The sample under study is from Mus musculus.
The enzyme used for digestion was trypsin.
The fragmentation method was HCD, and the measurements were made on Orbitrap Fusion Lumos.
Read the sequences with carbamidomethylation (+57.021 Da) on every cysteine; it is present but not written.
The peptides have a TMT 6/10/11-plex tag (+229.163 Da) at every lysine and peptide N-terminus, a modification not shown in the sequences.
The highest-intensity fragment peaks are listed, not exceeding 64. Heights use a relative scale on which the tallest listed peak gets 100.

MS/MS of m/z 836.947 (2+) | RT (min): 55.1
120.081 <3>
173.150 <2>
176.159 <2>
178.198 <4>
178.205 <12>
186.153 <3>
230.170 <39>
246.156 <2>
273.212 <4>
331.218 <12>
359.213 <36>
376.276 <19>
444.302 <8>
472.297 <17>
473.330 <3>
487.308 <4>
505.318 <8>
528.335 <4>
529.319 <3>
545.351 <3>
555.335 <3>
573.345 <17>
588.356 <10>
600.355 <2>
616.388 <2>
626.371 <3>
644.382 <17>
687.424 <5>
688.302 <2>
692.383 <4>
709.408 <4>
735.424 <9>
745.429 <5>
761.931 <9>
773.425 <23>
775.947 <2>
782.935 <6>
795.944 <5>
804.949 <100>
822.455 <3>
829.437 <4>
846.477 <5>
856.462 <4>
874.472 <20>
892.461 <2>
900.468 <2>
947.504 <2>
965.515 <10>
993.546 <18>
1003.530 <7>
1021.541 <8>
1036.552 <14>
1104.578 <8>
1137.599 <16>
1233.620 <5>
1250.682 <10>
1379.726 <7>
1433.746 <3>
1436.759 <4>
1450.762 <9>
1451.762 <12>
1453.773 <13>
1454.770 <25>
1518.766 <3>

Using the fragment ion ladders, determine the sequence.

The precursor ion (m/z 836.947, charge 2+) has a neutral mass of 1671.879 Da.

Beginning at water plus a proton (19.018), read the y ions from the C-terminus:
y1 376.276: +357.258 = K(+229.16)
y2 505.318: +129.042 = E
y? 900.468: +395.150 = a gap, not read here
Spacing between the final y ion and MH+: 772.42 = a gap, not read here

We read the b series from the N-terminus, starting from a proton (1.007):
b1 359.213: +358.206 = E with the terminal +229.16
b2 472.297: +113.084 = L/I
b3 573.345: +101.048 = T
b4 644.382: +71.037 = A
b5 773.425: +129.043 = E
b6 874.472: +101.047 = T
b7 1021.541: +147.069 = F
From the last b ion up to MH+ less water: 633.34 = a gap, not read here

Joining the ladders at b 1021.541 and y 505.318: 147.03 = M(+15.99)

The matching sequence is EITAETFM[Oxidation]EK, which has a calculated mass of 1671.880 Da. The steps do not tell L from I, so the letters chosen there are not shown by the ladders.

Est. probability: 99%
Identified fragments: 804.95: prec-64^2 | 230.17: cleaved tag | 359.21: b1 | 773.43: b5 | 874.47: b6 | 376.28: y1 | 993.55: a7 | 472.30: b2 | 573.35: b3 | 644.38: b4 | 1137.60: y8-64 | 1036.55: y7-64 | 331.22: a1 | 588.36: y3-64 | 965.52: y6-64 | 1250.68: y9-64 | 735.42: y4-64 | 444.30: a2 | 1021.54: b7 | 505.32: y2 | 1104.58: b8-64 | 1003.53: b7-18 | 745.43: a5 | 1233.62: b9-64 | 846.48: a6 | 487.31: y2-18 | 856.46: b6-18 | 626.37: b4-18 | 120.08: F immonium | 545.35: a3 | 555.34: b3-18 | 616.39: a4 | 900.47: y5